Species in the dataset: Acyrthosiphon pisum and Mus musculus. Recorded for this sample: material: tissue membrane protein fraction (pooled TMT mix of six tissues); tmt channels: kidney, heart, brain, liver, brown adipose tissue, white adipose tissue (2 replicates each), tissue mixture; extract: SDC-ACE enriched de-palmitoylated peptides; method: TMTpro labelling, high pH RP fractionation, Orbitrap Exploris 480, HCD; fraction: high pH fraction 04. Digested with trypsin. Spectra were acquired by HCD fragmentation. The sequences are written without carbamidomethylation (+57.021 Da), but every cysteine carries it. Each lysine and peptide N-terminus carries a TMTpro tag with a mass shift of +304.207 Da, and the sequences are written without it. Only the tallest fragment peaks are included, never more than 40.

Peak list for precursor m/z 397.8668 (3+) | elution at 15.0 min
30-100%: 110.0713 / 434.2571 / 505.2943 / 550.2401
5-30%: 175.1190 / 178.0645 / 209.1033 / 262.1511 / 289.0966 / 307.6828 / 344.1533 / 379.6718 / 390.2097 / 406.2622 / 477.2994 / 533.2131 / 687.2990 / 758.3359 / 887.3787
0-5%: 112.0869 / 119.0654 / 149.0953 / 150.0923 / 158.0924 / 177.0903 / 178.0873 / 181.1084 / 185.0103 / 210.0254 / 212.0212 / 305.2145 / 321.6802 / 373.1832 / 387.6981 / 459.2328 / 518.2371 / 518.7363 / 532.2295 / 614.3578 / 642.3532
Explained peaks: y1 at 175.1190 | y2 at 262.1511 | y3 at 390.2097 | y4 at 550.2401 | y5 at 687.2990 | y5++ at 344.1533 | y6 at 758.3359 | y6++ at 379.6718 | b1 at 434.2571 | b2 at 505.2943 | b3 at 642.3532 | b3++ at 321.6802 | y1-NH3 at 158.0924 | y3-NH3 at 373.1832 | y4-H2O at 532.2295 | y4-NH3 at 533.2131 | a1 at 406.2622 | a2 at 477.2994 | a3 at 614.3578 | int(AH-CO) at 181.1084 | int(AH) at 209.1033 | int(CQ) at 289.0966 | imm. H at 110.0713 | imm. R-NH3 at 112.0869 | tag ion at 305.2145
Candidates:
1. EAHCQSR: confident, 99%
Modifications: only the fixed ones
Elemental formula: C41[13C]7H79N15[15N]2O16S
Calculated monoisotopic mass: 1190.5787 Da
Explained intensity: 87%
From protein: Voltage-dependent calcium channel gamma-8 subunit (Cacng8, Q8VHW2)
Position in protein: 232-238
Taxon: Mus musculus
Measured neutral mass: 1190.579 Da
Residues the ladder does not order: none